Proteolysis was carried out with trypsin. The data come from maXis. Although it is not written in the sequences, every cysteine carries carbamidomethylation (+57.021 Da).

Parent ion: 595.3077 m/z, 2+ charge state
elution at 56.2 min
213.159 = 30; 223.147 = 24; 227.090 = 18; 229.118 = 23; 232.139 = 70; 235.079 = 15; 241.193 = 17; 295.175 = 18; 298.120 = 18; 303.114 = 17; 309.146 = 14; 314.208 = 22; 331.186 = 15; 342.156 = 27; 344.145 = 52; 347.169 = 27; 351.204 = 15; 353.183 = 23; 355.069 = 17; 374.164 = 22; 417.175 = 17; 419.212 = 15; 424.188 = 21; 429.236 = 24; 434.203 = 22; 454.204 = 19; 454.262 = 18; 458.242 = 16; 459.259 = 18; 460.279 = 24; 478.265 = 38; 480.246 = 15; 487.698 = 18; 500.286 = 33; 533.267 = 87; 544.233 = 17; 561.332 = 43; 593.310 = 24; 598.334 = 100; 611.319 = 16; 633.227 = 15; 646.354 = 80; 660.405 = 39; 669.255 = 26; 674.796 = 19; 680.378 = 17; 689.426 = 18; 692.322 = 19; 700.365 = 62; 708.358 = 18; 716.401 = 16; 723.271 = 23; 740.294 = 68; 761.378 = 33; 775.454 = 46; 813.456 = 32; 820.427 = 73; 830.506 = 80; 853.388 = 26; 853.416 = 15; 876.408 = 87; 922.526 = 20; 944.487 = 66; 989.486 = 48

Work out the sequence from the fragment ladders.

The precursor ion at m/z 595.3077 carries charge 2+, so its neutral mass is 1188.601 Da.

y series from the C-terminal end, starting value H2O + H+ (19.018):
y2 232.139: +213.121 = a gap that could be G + R, or N + V
y3 347.169: +115.030 = perhaps D
y4 434.203: +87.034 = S
y5 533.267: +99.064 = V
y6 646.354: +113.087 = L/I
y7 761.378: +115.024 = D
y8 876.408: +115.030 = D
y9 989.486: +113.078 = L/I
From the last y ion up to MH+: 200.12 = a gap that could be L/I + S, or T + V

b series, N-terminal residue first, counted from a proton (1.007):
b ion 314.208: +313.201 = a gap, not read here
b ion 429.236: +115.028 = D

Putting the steps together: (200.12 Da)LDDLVS(115.030 Da)(213.121 Da). This is not a full sequence. Leu and Ile weigh the same, so both are written L.

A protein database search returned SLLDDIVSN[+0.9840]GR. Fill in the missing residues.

The gap of 200.12 is SL, calculated 200.116.
The gap of 115.030 is N[+0.9840], calculated 115.027.
The gap of 213.121 is GR, calculated 213.123.
The whole peptide comes to 1188.599 Da, against 1188.601 measured.

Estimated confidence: 0.99
Peaks accounted for: y2+ (232.139); y3+ (347.169); y4+ (434.203); y5+ (533.267); y6+ (646.354); y7+ (761.378); y8+ (876.408); y9+ (989.486); b3+ (314.208); b4+ (429.236); y4-NH3+ (417.175); int. LDD (344.145)